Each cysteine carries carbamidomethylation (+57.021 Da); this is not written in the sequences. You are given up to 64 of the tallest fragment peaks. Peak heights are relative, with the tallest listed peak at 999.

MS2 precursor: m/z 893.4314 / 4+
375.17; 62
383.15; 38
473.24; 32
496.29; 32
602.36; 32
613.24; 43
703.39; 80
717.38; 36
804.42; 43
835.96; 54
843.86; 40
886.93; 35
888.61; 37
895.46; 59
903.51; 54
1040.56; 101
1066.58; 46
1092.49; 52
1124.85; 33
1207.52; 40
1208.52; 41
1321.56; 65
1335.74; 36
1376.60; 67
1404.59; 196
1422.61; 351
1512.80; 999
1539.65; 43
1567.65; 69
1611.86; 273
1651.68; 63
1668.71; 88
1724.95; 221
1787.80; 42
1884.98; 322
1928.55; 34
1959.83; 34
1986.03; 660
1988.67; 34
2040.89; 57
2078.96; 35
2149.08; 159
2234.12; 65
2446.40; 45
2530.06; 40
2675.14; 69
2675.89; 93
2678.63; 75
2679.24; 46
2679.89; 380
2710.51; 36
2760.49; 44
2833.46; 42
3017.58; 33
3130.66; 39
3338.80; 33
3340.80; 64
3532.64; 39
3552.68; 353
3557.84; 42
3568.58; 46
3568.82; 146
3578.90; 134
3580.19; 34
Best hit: VVAYHYCQADNTYTCLVPEFVHSIAALLCR
Est. probability: 90%
Other possibilities: nothing close
Modifications: only the fixed ones; Molecular formula: C159H240N42O46S3; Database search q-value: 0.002; Observed mass: 3569.696 Da; Order taken from the database: A3-A9, P18-V21, S23-I24, A25-R30
Peak identities:
375.17	int. TCL
473.24	int. VPEF
703.39	y_6
843.86	b_14²⁺
903.51	y_8
1040.56	y_9
1092.49	b_9
1124.85	y_28³⁺
1207.52	b_10
1208.52	b_10 iso1
1321.56	b_11
1404.59	b_12-H2O
1422.61	b_12
1512.80	y_13
1567.65	b_13-H2O
1611.86	y_14
1668.71	b_14-H2O
1724.95	y_15
1884.98	y_16
1959.83	b_16
1986.03	y_17
2040.89	b_17-H2O
2149.08	y_18

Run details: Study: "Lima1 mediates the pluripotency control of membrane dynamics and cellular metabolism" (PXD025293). The sample derives from Mus musculus. The sample: treatment: proximity-dependent biotinylation of Lima1 interactors; extract: anti-biotin antibody enrichment of biotinylated peptides. Digestion of the proteins employed trypsin. The instrument in this experiment was timsTOF Pro. Fragments with a clear isotope pattern were recalculated as singly charged ions.